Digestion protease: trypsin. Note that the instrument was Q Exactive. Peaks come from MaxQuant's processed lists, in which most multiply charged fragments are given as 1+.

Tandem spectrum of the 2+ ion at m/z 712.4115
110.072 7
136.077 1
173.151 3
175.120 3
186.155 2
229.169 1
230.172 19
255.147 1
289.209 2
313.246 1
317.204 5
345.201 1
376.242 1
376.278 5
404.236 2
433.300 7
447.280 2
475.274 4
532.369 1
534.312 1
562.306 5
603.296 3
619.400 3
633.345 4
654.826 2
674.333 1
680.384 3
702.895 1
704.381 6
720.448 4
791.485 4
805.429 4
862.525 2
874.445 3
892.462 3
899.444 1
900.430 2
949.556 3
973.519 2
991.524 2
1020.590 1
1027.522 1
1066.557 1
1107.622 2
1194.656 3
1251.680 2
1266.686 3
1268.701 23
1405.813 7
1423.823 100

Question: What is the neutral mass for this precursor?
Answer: 1422.808 Da, i.e. (m/z − 1.00728) × 2.

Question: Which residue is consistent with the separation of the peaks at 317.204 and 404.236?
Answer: Measured gap 87.032 versus residue mass 87.032: a match to serine (S).

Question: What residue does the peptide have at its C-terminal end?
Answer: Lysine, symbol K.

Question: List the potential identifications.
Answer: (+229.16)-SSASAATSVGK(+229.16) (confidence 99%)

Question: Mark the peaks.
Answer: 1423.823 is p; 230.172 is intact tag; 433.300 is y(2); 704.381 is b(6); 376.278 is y(1); 562.306 is b(4); 317.204 is b(1); 791.485 is y(6); 805.429 is b(7); 633.345 is b(5); 475.274 is b(3); 720.448 is y(5); 619.400 is y(4); 892.462 is b(8); 874.445 is b(8)-H2O; 949.556 is y(8); 404.236 is b(2); 862.525 is y(7); 289.209 is a(1); 991.524 is b(9); 1107.622 is y(10); 973.519 is b(9)-H2O; 447.280 is a(3); 532.369 is y(3); 1020.590 is y(9); 534.312 is a(4); 376.242 is a(2)

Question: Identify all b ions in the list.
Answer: b1, b2, b3, b4, b5, b6, b7, b8 and b9.